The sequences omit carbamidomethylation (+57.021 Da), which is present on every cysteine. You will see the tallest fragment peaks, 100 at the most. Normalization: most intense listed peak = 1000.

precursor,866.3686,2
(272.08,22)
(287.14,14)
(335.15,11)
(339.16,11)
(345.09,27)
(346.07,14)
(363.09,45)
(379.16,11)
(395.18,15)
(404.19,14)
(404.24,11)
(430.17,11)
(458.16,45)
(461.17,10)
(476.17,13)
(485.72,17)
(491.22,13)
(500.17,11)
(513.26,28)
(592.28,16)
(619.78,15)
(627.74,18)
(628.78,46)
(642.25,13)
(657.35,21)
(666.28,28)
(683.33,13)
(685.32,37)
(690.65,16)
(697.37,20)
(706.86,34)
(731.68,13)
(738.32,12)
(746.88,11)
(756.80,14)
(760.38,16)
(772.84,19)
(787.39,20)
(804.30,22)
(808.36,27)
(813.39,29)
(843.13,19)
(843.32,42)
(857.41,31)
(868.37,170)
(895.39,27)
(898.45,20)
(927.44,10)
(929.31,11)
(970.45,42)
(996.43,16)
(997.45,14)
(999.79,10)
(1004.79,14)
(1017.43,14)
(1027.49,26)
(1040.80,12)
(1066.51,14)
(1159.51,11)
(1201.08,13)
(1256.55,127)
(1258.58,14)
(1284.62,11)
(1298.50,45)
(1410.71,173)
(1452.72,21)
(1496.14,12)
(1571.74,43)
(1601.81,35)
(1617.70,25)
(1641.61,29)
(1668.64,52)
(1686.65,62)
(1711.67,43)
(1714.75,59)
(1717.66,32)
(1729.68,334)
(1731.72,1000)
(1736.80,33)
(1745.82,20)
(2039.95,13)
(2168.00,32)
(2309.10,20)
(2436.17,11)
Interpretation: DCSLPYTSESKECR
Assignment confidence: 0.90
Modifications: only the fixed ones; Theoretical neutral mass: 1730.7240 Da; Mass error: -0.8 ppm; Cleavages seen: 8 of 13; Species: Mus musculus
Fragment matches:
335.15: y2
345.09: b3-H2O
363.09: b3
458.16: b4-H2O
476.17: b4
592.28: y4
619.78: y10-H2O 2+
628.78: y10 2+
685.32: y11 2+
808.36: y6
895.39: y7
996.43: y8
1159.51: y9
1256.55: y10
1731.72: p

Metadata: Taxonomy: Mus musculus. Sample conditions: material: sperm from caudal epididymis; time: 8 weeks old; multiplexed genotypes: Tmem232 knockout and wild type. Enzyme: trypsin. MS instrument: timsTOF Pro. Multiply charged fragments may be listed at their singly charged m/z, since the data were charge-deconvoluted.